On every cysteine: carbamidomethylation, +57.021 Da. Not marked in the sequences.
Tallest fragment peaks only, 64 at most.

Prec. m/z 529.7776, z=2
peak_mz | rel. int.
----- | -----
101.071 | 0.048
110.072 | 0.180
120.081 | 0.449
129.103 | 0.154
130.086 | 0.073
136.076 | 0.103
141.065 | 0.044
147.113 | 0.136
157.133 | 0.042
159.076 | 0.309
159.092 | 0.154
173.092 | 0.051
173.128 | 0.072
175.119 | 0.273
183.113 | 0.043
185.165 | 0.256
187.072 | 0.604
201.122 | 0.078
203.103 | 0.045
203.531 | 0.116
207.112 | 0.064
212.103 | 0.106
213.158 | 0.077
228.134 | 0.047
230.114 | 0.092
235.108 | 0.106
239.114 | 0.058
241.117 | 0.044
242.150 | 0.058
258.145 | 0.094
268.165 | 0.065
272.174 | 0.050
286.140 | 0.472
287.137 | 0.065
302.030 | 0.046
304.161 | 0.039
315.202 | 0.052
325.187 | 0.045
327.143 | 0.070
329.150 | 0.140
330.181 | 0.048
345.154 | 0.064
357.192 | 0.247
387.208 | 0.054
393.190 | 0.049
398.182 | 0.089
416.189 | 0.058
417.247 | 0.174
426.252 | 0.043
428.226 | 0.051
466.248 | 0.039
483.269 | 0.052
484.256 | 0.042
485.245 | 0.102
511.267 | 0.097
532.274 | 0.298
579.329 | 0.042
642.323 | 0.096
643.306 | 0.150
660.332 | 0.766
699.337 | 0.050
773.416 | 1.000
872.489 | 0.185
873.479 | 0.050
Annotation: 101.07 immonium Q | 159.08 a2 | 175.12 y1 | 185.17 int(VI-CO) | 187.07 b2 | 213.16 int(VI) | 242.15 int(IQ) | 258.15 a3 | 286.14 b3 | 287.14 y2-NH3 | 304.16 y2 | 387.21 y6^2 | 417.25 y3 | 532.27 y4 | 642.32 y5-H2O | 643.31 y5-NH3 | 660.33 y5 | 773.42 y6 | 872.49 y7
Top candidate: DAVIQDLER
Confidence: very high, 99%
Next best: -
Elemental formula: C44H75N13O17
Monoisotopic mass: 1057.5404 Da
Error: +0.2 ppm
Matched intensity: 57%
Cleavages seen: 7 of 8
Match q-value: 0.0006
Organism: Homo sapiens
Precursor neutral mass: 1057.541 Da
Residues whose order the peaks leave open: D1-A2

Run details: Species sampled: Homo sapiens. Sample conditions: run type: pooled QC; method: Q Exactive HF-X, label-free data-dependent acquisition, unfractionated. Enzyme used for proteolysis: trypsin. Fragmentation used: HCD.